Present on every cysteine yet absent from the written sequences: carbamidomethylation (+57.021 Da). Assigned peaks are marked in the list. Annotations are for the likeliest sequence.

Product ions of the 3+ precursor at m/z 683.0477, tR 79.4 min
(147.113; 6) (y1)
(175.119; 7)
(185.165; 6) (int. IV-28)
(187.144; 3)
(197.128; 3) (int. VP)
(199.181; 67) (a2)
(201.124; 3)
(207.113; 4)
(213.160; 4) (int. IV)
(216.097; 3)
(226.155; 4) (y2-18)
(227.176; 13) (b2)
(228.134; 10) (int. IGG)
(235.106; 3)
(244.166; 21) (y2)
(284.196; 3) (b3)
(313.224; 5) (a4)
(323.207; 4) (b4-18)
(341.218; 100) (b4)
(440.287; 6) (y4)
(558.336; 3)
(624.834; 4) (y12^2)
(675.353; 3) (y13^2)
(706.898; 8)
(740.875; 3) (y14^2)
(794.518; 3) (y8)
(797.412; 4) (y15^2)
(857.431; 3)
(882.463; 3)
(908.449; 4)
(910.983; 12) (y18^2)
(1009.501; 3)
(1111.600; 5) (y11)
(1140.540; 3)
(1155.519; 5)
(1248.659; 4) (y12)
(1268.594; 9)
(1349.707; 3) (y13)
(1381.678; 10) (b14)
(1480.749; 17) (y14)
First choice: LIGGLIMTHSDDAGLIVPPK
Probability correct: 99%
Alternative assignments: none found
Molecular formula: C92H155N23O27S
Monoisotopic mass: 2046.1183 Da
Share of listed intensity explained: 83%
Bond coverage: 13 of 19
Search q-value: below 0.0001
Protein: Proline--tRNA ligase (proS, Q1CXV1)
Position in protein: 269-288
Protein's organism: Myxococcus xanthus
Precursor neutral mass: 2046.121 Da

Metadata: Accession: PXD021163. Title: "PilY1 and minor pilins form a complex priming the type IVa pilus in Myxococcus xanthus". The sample material stems from Myxococcus xanthus DK 1622. Experimental condition: strain: DK1622 derivative. The proteins underwent trypsin digestion. Acquisition instrument: Q Exactive.